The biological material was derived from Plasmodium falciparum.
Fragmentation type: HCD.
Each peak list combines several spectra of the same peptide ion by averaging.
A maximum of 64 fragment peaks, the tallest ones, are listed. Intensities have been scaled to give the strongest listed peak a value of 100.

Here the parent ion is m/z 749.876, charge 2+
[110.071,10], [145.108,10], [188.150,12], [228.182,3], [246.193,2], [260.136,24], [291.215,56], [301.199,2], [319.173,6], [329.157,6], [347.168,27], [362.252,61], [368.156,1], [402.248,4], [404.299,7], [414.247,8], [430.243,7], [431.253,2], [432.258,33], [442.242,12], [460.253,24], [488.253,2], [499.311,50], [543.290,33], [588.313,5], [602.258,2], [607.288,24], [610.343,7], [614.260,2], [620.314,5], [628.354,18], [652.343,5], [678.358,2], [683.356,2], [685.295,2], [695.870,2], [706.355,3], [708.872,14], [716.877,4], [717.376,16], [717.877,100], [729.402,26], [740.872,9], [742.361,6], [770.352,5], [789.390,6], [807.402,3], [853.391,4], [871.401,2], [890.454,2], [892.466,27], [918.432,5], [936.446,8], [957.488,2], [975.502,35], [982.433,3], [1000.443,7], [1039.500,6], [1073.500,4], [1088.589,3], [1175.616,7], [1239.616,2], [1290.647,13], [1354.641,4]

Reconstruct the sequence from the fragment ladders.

The precursor at m/z 749.876 with charge 2+ has a neutral mass of 1497.737 Da.

The y series is read from the C-terminus and starts from water plus a proton (19.018):
y1 291.215: +272.197 = K(+144.10)
y2 362.252: +71.037 = A
y3 499.311: +137.059 = H
y4 628.354: +129.043 = E
y5 729.402: +101.048 = T
y6 892.466: +163.064 = Y
y7 1039.500: +147.034 = M(+15.99)
y9 1239.616: +200.116 = a gap consistent with L/I + S, or T + V
Last y ion to MH+: 259.13 = D with the terminal +144.10

Stepping through the b ions from the N-terminus, beginning from a proton (1.007):
b1 260.136: +259.129 = D with the terminal +144.10
b2 347.168: +87.032 = S
b3 460.253: +113.085 = L/I
b4 607.288: +147.035 = M(+15.99)
b5 770.352: +163.064 = Y
b6 871.401: +101.049 = T
b7 1000.443: +129.042 = E
What remains between the final b ion and the whole peptide (MH+, less water)? 480.29 = residues left unassigned

The peptide comes out as (itraq4)-DSIM(ox)YTEHAK(itraq4), calculated mass 1497.738 Da. These steps cannot tell L from I.

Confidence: 99%
Ions assigned: 110.071 immonium H; 145.108 tag ion; 260.136 b1; 291.215 y1; 319.173 a2; 329.157 b2-H2O; 347.168 b2; 362.252 y2; 368.156 int TEH; 432.258 a3; 442.242 b3-H2O; 460.253 b3; 499.311 y3; 543.290 b4-CH4SO; 588.313 y9-CH4SO^2; 607.288 b4; 610.343 y4-H2O; 620.314 y9^2; 628.354 y4; 706.355 b5-CH4SO; 717.877 p-CH4SO^2; 729.402 y5; 740.872 p-H2O^2; 742.361 a5; 770.352 b5; 807.402 b6-CH4SO; 853.391 b6-H2O; 871.401 b6; 892.466 y6; 936.446 b7-CH4SO; 975.502 y7-CH4SO; 982.433 b7-H2O; 1000.443 b7; 1039.500 y7; 1073.500 b8-CH4SO; 1088.589 y8-CH4SO; 1175.616 y9-CH4SO; 1239.616 y9